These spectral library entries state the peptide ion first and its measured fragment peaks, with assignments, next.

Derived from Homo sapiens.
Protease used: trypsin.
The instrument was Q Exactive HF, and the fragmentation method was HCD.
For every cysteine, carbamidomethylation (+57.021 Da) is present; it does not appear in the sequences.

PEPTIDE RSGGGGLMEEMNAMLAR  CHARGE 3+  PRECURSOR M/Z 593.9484
175.12; 365 "y1" | 182.13; 144 | 203.57; 112 | 262.09; 113 | 285.01; 223 | 299.06; 127 | 355.07; 708 | 359.24; 116 "y3"
385.50; 129 | 472.22; 368 "b6" | 490.28; 144 "y4" | 557.31; 468 "a7" | 585.31; 999 "b7" | 675.36; 499 "y6" | 696.16; 178 | 716.35; 208 "b8"
806.41; 411 "y7" | 817.39; 140 "a9" | 845.39; 190 "b9" | 935.44; 202 "y8" | 974.44; 133 "b10" | 1039.73; 158 | 1039.98; 279 | 1064.49; 224 "y9"
Assignment confidence: confident

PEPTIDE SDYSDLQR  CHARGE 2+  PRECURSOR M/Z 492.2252
70.03; 42 | 70.07; 96 | 71.06; 74 | 72.05; 11 | 72.08; 32 | 84.04; 15 "imm. Q-NH3" | 84.08; 91 | 85.01; 55
86.10; 71 "imm. L/I" | 87.06; 34 | 88.04; 33 "imm. D" | 89.07; 33 | 91.05; 16 | 92.02; 46 | 101.07; 11 "imm. Q" | 103.02; 31
110.07; 63 | 112.02; 61 | 112.09; 39 "imm. R-NH3" | 113.07; 10 | 115.05; 84 | 115.09; 15 | 116.07; 17 | 119.05; 17
123.99; 14 | 125.07; 20 | 126.04; 12 | 128.07; 34 | 129.07; 13 | 129.10; 57 | 130.03; 14 | 131.08; 66
134.99; 124 | 136.08; 999 "imm. Y" | 142.03; 17 | 144.05; 52 | 147.11; 10 | 150.99; 14 | 153.00; 16 | 153.07; 36
157.06; 311 | 157.11; 15 "y1-H2O" | 158.09; 41 "y1-NH3" | 160.04; 107 | 163.05; 199 | 166.97; 70 | 167.12; 78 | 171.08; 13
174.00; 51 | 175.07; 207 "a2" | 175.12; 258 "y1" | 176.00; 41 | 176.02; 30 | 178.05; 28 | 190.00; 14 | 192.01; 169
194.01; 51 | 194.03; 10 | 196.03; 18 | 201.12; 11 | 203.07; 170 "b2" | 205.04; 12 | 207.99; 15 | 210.03; 232
212.02; 58 | 212.04; 18 | 223.11; 55 "YS-CO internal" | 223.16; 13 | 226.12; 12 | 251.10; 101 "YS internal" | 254.16; 19 | 259.14; 32
263.02; 11 | 269.13; 12 | 281.06; 168 | 286.15; 59 "y2-NH3" | 299.13; 11 | 303.18; 73 "y2" | 320.12; 16 | 328.02; 153
347.18; 11 | 348.12; 33 "b3-H2O" | 366.13; 44 "b3" | 399.24; 13 "y3-NH3" | 416.26; 246 "y3" | 422.23; 12 | 440.24; 18 | 448.23; 11
457.22; 12 | 474.24; 36 | 475.06; 11 | 475.24; 45 | 531.29; 155 "y4" | 569.29; 56 | 586.31; 42 | 601.29; 13 "y5-NH3"
618.32; 391 "y5" | 781.39; 171 "y6" | 896.42; 13 "y7"
Assignment confidence: confident

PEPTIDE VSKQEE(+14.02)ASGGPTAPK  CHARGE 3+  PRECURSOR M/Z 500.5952
115.09; 23 | 116.07; 417 | 127.09; 62 "GP-CO internal" | 129.07; 49 | 129.10; 656 "y1-H2O" | 130.09; 53 "y1-NH3" | 131.08; 23 "AS-CO internal" | 141.10; 68
145.06; 78 "SG internal" | 147.11; 151 "y1" | 155.08; 72 "GP internal" | 159.08; 41 "AS internal" | 159.11; 210 "a2" | 169.10; 84 "b2-H2O" | 171.11; 84 "PT-CO internal" | 175.12; 75
181.10; 135 "PT-H2O internal" | 187.11; 144 "b2" | 195.11; 44 | 197.13; 23 | 198.12; 81 "SK-H2O internal" | 199.11; 48 "PT internal" | 202.08; 44 "SGG internal" | 216.13; 275 "SK internal"
222.12; 45 | 226.16; 208 "y2-H2O" | 238.12; 90 "GPT-H2O internal" | 240.10; 23 "QE-H2O internal" | 240.13; 26 | 241.08; 66 | 244.17; 999 "y2" | 252.14; 25 "PTA-H2O internal"
255.10; 22 | 256.13; 48 "GPT internal" | 257.16; 226 "y5²⁺" | 258.11; 132 "QE internal" | 270.15; 47 "PTA internal" | 273.11; 24 | 285.67; 44 "y6²⁺" | 295.14; 76
297.15; 23 | 309.16; 46 | 313.16; 22 | 315.20; 258 "b3" | 321.16; 23 | 326.18; 64 | 327.17; 59 "GPTA internal" | 335.68; 24
344.19; 249 | 358.19; 53 "b6²⁺" | 364.16; 27 | 366.18; 151 | 382.17; 56 | 384.14; 94 | 384.19; 58 | 401.17; 115 "QEE(+14.02) internal"
408.18; 43 | 416.25; 108 "y4" | 425.26; 23 "b4-H2O" | 435.20; 106 | 443.27; 81 | 450.21; 46 | 453.21; 202 | 460.73; 62
461.23; 63 | 467.23; 24 | 471.22; 88 | 473.24; 76 "SKQE internal" | 475.73; 79 | 484.74; 28 | 485.24; 56 "b10-H2O²⁺" | 513.31; 224 "y5"
524.25; 82 | 529.26; 26 "y11²⁺" | 537.27; 23 | 554.29; 52 "b5-H2O" | 570.33; 219 "y6" | 571.34; 40 | 572.31; 99 "b5" | 584.28; 25 "b12-H2O²⁺"
588.30; 61 | 598.29; 26 | 600.30; 25 | 616.30; 100 | 627.35; 549 "y7" | 657.34; 64 "y13²⁺" | 669.32; 23 | 670.32; 26
687.34; 80 | 696.37; 23 "y8-H2O" | 714.38; 605 "y8" | 716.37; 47 | 744.40; 44 | 767.40; 25 "y9-H2O" | 785.42; 269 "y9" | 928.48; 66 "y10"
1046.55; 36 | 1057.52; 88 "y11" | 1168.56; 25 "b12-NH3" | 1185.58; 27 "b12"
Assignment confidence: fairly confident